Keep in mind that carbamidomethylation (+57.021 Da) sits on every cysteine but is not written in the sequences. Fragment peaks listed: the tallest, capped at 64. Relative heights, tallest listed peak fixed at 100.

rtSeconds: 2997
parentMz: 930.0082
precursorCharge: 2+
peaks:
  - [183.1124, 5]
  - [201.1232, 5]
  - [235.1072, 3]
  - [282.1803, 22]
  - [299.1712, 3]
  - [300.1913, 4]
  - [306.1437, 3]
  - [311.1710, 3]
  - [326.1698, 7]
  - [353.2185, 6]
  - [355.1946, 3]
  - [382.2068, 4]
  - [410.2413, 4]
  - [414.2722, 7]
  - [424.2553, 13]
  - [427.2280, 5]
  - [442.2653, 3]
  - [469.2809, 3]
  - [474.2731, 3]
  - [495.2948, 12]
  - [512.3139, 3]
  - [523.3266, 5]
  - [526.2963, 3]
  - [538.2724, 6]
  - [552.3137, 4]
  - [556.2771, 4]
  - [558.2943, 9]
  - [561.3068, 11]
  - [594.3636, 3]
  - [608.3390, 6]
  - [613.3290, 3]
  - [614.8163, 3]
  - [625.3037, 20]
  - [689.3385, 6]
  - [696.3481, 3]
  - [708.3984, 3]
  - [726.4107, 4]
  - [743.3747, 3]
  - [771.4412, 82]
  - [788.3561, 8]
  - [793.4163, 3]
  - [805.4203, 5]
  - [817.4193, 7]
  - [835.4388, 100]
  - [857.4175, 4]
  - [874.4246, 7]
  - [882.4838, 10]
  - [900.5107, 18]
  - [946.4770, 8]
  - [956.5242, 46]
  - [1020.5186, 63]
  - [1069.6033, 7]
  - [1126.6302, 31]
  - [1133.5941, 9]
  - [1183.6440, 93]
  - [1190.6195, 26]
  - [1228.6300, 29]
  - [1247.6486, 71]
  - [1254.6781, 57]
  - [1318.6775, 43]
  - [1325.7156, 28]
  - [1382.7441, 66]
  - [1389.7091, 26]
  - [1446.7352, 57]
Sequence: VTVLGAAGGIGQPLSMLM(ox)K (low); else VTVLGAAGGIGQPLSM(ox)LMK (low)
Neutral mass: 1858.002 Da
Assigned peaks (first sequence): 835.4388 (y7), 1183.6440 (y12-CH4SO), 771.4412 (y7-CH4SO), 1247.6486 (y12), 1382.7441 (y15-CH4SO), 1020.5186 (y9), 1446.7352 (y15), 1254.6781 (y13-CH4SO), 956.5242 (y9-CH4SO), 1318.6775 (y13), 1126.6302 (y11-CH4SO), 1325.7156 (y14-CH4SO), 1190.6195 (y11), 1389.7091 (y14), 282.1803 (b3-H2O), 625.3037 (y5), 561.3068 (y5-CH4SO), 558.2943 (y10-H2O++), 1133.5941 (y10), 946.4770 (y8-NH3), 1069.6033 (y10-CH4SO), 817.4193 (y7-H2O), 538.2724 (y4), 689.3385 (int(PLSMLM(ox))), 201.1232 (b2), 523.3266 (b6-H2O), 183.1124 (b2-H2O), 300.1913 (b3), 726.4107 (b9), 708.3984 (b9-H2O), 299.1712 (int(IGQ)), 594.3636 (b7-H2O), 474.2731 (y4-CH4SO)

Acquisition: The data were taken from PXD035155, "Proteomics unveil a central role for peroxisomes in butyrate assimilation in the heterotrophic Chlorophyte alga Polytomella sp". Biological source: Polytomella sp. SAG 198.80. Recorded for this sample: strain: SAG 198.80; material: cells; medium: HAP medium with acetate (1 gC/L); time: exponential growth phase. Proteins were digested with trypsin. For these measurements the instrument was Q Exactive HF.